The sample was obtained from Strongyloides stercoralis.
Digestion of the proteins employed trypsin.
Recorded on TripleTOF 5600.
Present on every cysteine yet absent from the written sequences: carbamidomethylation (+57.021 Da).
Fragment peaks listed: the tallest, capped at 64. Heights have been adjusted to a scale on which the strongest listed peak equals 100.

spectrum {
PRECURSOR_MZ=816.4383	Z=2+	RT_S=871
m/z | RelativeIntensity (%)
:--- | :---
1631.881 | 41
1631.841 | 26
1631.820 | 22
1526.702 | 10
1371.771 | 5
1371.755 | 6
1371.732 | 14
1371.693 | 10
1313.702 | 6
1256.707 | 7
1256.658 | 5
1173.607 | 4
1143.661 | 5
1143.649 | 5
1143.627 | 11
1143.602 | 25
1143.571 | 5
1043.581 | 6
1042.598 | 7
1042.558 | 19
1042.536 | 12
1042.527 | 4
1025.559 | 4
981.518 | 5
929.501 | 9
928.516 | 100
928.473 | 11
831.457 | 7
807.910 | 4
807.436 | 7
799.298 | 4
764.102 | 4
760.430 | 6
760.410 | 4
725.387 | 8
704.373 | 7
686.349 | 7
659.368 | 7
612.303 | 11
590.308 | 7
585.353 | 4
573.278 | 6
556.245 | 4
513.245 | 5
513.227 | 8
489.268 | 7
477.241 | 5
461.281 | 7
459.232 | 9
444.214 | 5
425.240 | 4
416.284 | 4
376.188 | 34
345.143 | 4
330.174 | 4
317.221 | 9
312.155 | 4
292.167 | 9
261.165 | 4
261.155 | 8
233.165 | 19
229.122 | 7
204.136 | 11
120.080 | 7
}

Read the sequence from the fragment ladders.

At charge 2+, a precursor m/z of 816.4383 gives a neutral mass of 1630.862 Da.

y series, reading in from the C-terminus, initial value water plus a proton (19.018):
y2 204.136: +185.118 = possibly G + K (order not shown)
y3 317.221: +113.085 = L/I
y4 416.284: +99.063 = V
y6 659.368: +243.084 = possibly D + Q, or E + N, or G + W (order not shown)
y7 760.410: +101.042 = T
y8 831.457: +71.047 = A
y9 928.516: +97.059 = P
y10 1042.558: +114.042 = N
y11 1143.602: +101.044 = T
y13 1371.693: +228.091 = possibly M + P, or N + N (order not shown)
How far from the last y ion to MH+? 260.18 = a gap (residues unknown)

b series, N-terminal end first, starting from the mass of a proton (1.007):
b2 261.155: +260.148 = possibly F + L/I (order not shown)
b3 376.188: +115.033 = D
b4 489.268: +113.080 = L/I
b5 590.308: +101.040 = T

Combined: <260.148>DLTNPAT<243.084>VL<185.118>. These steps give only the mass of each gap. L = Leu or Ile.

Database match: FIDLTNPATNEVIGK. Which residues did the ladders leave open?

260.148 = FI (calculated 260.152)
243.084 = NE (calculated 243.086)
185.118 = GK (calculated 185.116)
Peptide mass: 1630.857 Da (calculated).

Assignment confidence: 0.99
Fragment ions: immonium F 120.080 | y2 204.136 | a2 233.165 | b2 261.155 | y3 317.221 | int(TNE) 345.143 | b3 376.188 | y4 416.284 | b4 489.268 | int(PATNE) 513.227 | b5 590.308 | int(PATNEV) 612.303 | y6 659.368 | y13^2 686.349 | b6 704.373 | y7 760.410 | prec-18^2 807.436 | prec-17^2 807.910 | y8 831.457 | y9 928.516 | y10 1042.558 | y11 1143.602 | y12 1256.707 | y13 1371.693